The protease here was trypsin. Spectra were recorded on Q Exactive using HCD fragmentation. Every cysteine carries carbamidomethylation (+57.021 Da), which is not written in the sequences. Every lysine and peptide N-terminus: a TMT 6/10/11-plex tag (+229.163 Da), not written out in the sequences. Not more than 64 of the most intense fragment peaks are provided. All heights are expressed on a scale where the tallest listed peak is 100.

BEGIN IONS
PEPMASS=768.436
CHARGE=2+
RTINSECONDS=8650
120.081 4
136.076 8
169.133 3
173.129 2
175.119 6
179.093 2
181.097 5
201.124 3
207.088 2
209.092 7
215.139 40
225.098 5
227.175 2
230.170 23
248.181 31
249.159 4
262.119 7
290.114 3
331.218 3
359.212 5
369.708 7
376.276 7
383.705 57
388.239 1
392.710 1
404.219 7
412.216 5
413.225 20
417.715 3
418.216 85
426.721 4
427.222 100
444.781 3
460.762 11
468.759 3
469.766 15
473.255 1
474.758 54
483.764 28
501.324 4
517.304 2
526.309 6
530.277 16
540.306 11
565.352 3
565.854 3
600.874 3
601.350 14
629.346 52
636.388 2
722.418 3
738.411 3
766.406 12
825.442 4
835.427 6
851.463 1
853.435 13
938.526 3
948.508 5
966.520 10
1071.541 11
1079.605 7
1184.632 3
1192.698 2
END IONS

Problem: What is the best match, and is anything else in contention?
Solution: ENGVHSLIIEPV [very strong]

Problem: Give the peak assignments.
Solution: 427.222 b6++, 418.216 b6-H2O++, 474.758 b7-H2O++, 629.346 b4, 215.139 y2, 483.764 b7++, 230.170 tag ion, 530.277 b3, 601.350 a4, 853.435 b6, 766.406 b5, 540.306 b8++, 966.520 b7, 1079.605 b8, 835.427 b6-H2O, 948.508 b7-H2O, 359.212 b1, 225.098 int HS, 825.442 a6, 201.124 int SL, 738.411 a5, 331.218 a1, 938.526 a7, 173.129 int SL-CO, 207.088 int HS-H2O, 1192.698 b9, 227.175 int LI, 473.255 b2

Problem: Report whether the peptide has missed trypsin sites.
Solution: No site was missed.

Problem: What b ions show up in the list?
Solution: b1, b2, b3, b4, b5, b6, b7, b8 and b9.

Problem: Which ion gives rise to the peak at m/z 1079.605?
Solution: Peak m/z 1079.605 -> b8: the first 8 residues (ENGVHSLI), charge 1+.